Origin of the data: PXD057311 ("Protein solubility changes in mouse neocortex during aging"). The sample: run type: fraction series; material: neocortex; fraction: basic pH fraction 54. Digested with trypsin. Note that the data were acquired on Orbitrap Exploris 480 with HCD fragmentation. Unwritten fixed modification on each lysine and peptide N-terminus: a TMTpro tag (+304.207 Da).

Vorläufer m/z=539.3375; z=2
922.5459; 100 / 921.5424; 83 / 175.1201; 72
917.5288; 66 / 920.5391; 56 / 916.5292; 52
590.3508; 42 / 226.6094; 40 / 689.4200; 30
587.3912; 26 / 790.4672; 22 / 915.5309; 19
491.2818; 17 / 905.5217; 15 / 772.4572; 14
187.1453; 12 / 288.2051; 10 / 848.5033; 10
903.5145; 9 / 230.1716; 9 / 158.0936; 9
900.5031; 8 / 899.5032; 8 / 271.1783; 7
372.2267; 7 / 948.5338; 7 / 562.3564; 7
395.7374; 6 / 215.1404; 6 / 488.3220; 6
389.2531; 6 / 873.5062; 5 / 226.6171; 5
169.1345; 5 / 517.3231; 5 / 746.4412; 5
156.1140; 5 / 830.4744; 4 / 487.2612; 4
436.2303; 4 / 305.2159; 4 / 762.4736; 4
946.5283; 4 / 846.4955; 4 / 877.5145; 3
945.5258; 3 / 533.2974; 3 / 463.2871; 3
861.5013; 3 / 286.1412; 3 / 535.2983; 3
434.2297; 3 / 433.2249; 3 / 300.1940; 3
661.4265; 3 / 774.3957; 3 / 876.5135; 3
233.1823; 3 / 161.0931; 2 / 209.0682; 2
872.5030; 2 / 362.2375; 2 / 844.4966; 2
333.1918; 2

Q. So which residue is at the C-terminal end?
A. It is arginine (R).

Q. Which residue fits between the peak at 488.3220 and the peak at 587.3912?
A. The step is 99.0692; valine (V) has residue mass 99.0684 and matches it.

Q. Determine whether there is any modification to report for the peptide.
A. No modifications to list.

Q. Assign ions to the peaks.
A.
ion	m/z
y1	175.12
y2	288.21
y3	389.25
y4	488.32
y5	587.39
b1	362.24
b2	491.28
b3	590.35
b4	689.42
b5	790.47
y1-NH3	158.09
y2-NH3	271.18
y3-NH3	372.23
b5-H2O	772.46
a2	463.29
a3	562.36
a4	661.43
a5	762.47
internal-VVT	300.19
tag ion	305.22

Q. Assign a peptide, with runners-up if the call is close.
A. GEVVTIR (0.99)

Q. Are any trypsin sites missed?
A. No missed cleavages.

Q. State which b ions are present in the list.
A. b1, b2, b3, b4 and b5.

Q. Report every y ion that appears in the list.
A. y1, y2, y3, y4 and y5.

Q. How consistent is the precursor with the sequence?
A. The m/z calculates to 539.3330, so the error is +8.3 ppm.